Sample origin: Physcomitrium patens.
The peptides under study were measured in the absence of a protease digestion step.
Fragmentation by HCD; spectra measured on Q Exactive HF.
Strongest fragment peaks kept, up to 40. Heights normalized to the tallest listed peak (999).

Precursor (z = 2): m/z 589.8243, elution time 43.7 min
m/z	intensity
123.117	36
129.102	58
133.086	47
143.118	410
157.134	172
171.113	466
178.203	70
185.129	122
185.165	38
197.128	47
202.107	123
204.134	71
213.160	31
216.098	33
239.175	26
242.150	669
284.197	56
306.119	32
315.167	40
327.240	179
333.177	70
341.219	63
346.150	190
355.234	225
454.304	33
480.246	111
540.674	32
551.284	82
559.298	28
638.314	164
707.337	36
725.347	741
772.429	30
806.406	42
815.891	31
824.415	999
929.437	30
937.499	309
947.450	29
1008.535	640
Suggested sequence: AVAIVSSAFEGK
Probability: 0.99
Molecular formula: C53H87N13O17
Theoretical neutral mass: 1177.6343 Da
Error: -0.2 ppm
Explained intensity: 87%
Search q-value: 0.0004
Protein match: Bola-like protein (LOC112281802, A0A2K1KNL4)
Position in protein: 35-46
Precursor neutral mass: 1177.634 Da
Residues the ladder does not order: A1-V2, G11-K12
What each peak is:
ion	m/z
y1-H2O	129.102
a2	143.118
AI-CO internal	157.134
b2	171.113
AI internal	185.129
IV-CO internal	185.165
y2	204.134
IV internal	213.160
b3	242.150
VAI internal	284.197
y3-H2O	315.167
a4	327.240
y3	333.177
b4	355.234
b5	454.304
y4	480.246
y5	551.284
y6	638.314
y7-H2O	707.337
y7	725.347
y8-H2O	806.406
y8	824.415
y9	937.499
y10	1008.535